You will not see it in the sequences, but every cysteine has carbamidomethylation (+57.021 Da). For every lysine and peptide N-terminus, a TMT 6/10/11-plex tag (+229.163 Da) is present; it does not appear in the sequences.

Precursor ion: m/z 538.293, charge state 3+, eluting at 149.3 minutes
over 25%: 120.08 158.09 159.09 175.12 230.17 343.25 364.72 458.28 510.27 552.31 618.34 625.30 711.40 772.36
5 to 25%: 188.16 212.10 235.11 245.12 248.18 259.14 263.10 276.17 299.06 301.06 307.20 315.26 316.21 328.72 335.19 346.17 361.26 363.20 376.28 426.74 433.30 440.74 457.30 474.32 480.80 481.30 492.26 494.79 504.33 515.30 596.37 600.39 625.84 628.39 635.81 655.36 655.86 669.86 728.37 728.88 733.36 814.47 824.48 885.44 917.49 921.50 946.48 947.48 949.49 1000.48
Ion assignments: y1 +R (175.12); y2 +T (276.17); y3 +S (363.20); y4 +F (510.27); y5 +D (625.30); y6 +F (772.36); y7 +L (885.44); y8 +D (1000.48); y10²⁺ +NR (635.81); b1 +I (343.25); b2 +N (457.30); b3²⁺ +R (307.20); b4²⁺ +D (364.72); b6²⁺ +LF (494.79); b7²⁺ +D (552.31); b8²⁺ +F (625.84); y1-NH3 (158.09); y2-NH3 (259.14); y3-NH3 (346.17); y4-H2O (492.26); b3-NH3 (596.37); b4-NH3 (711.40); b5-NH3 (824.48); a1 (315.26); FS internal (235.11); FD internal (263.10); F immonium (120.08); tag ion (230.17)
Call: INRDLFDFSTR
Posterior probability: 0.99
Mods: only the fixed ones | Elemental formula: C69[13C]4H114N19[15N]O21 | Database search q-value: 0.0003 | Source protein: WD repeat-containing protein 18 (WDR18, Q9BV38) | Species: Homo sapiens | Neutral mass: 1611.857 Da | Residues the ladder does not order: none

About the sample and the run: Source organism: Homo sapiens. The sample: material: lung tissue; clinical group: never-smoker lung adenocarcinoma without EGFR or ALK alteration; extract: tryptic peptides, high-pH reversed-phase fraction, global proteome; fraction: 12. The proteins underwent trypsin digestion. Acquisition: HCD on Q Exactive.